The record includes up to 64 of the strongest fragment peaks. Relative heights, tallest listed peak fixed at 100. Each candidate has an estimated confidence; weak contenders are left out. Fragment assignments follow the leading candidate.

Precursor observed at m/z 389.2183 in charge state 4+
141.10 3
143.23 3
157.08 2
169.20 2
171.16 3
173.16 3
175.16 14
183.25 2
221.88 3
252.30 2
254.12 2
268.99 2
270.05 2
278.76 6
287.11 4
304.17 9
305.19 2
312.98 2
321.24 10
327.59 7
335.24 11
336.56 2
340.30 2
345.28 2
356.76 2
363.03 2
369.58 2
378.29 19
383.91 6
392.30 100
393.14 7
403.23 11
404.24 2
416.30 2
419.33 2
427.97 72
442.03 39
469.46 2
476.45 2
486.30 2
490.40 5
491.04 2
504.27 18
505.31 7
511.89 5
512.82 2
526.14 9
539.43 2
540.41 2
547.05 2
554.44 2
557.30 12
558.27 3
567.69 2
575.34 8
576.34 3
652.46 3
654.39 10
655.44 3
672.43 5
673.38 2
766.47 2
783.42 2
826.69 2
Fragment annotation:
175.16 y1
304.17 y2
403.23 y3
504.27 y4
575.34 y5
672.43 y6
278.76 b4^2+
335.24 b5^2+
783.42 b6
392.30 b6^2+
442.03 b7^2+
490.40 b8^2+
526.14 b9^2+
287.11 y2-NH3
654.39 y6-H2O
652.46 b5-NH3
557.30 y5-H2O or y10^2+
404.24 y3 13C
505.31 y4 13C
655.44 y6-H2O 13C
673.38 y6 13C
Top hit: RRENLNVPATVER [high]
Chemical formula: C64H112N24O21
Monoisotopic mass: 1552.8434 Da
Precursor error: +0.5 ppm
Protein: Large ribosomal subunit protein uL2 (rplB, A9W4Q4)
Protein positions: 69-81
Neutral mass: 1552.844 Da

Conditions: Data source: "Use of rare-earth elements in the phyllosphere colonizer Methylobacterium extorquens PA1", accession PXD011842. The specimen is from Methylorubrum extorquens PA1. Sample details: strain: PA1; material: bacterial cells. Protease used: trypsin. Measured on Orbitrap Fusion (HCD). Expect fragment mass errors of up to 0.5 m/z.